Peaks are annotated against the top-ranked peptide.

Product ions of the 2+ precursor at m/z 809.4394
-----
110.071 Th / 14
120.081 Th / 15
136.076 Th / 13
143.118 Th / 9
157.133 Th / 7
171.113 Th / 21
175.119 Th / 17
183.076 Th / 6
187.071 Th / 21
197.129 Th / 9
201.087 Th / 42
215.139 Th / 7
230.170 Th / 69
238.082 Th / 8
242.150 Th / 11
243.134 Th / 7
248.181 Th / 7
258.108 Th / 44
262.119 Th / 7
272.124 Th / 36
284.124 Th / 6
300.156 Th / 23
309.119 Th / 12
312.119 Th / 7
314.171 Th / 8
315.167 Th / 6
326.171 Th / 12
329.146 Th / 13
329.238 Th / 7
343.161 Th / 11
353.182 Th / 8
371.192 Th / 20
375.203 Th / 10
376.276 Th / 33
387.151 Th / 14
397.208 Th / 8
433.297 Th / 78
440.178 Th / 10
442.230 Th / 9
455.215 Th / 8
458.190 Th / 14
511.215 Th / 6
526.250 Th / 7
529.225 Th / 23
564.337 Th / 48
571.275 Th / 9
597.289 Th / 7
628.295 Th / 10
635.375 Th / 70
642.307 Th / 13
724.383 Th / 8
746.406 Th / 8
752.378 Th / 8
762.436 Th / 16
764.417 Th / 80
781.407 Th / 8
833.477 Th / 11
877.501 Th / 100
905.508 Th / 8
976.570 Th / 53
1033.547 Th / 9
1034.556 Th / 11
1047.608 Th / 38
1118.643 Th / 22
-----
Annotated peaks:
| m/z | ion |
|---|---|
| 877.501 | y6 |
| 764.417 | y5 |
| 433.297 | y2 |
| 635.375 | y4 |
| 230.170 | cleaved tag |
| 976.570 | y7 |
| 564.337 | y3 |
| 258.108 | int. GEA |
| 201.087 | int. EA |
| 1047.608 | y8 |
| 272.124 | int. AEA |
| 376.276 | y1 |
| 300.156 | b3 |
| 1118.643 | y9 |
| 171.113 | b2 |
| 187.071 | int. GE |
| 371.192 | b4 |
| 387.151 | int. GEAE |
| 642.307 | b7 |
| 242.150 | int. AAV |
| 343.161 | int. AEAA |
| 571.275 | b6 |
| 143.118 | a2 |
| 353.182 | b4-H2O |
| 314.171 | int. IEA |
| 724.383 | y12 2+ |
| 746.406 | y5-H2O |
| 243.134 | int. IE |
| 215.139 | int. IE-CO |
| 183.076 | int. EA-H2O |
First choice: IGEAEAAVIEAMGK(tmt), very strong
Mods: a TMT 6/10/11-plex tag on K14
Error: -0.2 ppm
Protein: Flotillin-2 (FLOT2, Q14254)
Order taken from the database: I1-G2

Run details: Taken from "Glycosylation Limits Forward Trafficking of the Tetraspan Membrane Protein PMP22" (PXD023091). organism=Homo sapiens. Experimental condition: strain: HEK293; material: cell lysate; treatment: anti-myc co-immunoprecipitation (PMP22 bait); extract: anti-myc immunoprecipitate; method: TMT 6-plex, MudPIT LC-MS/MS. The proteins had been digested by trypsin. Ions fragmented via HCD.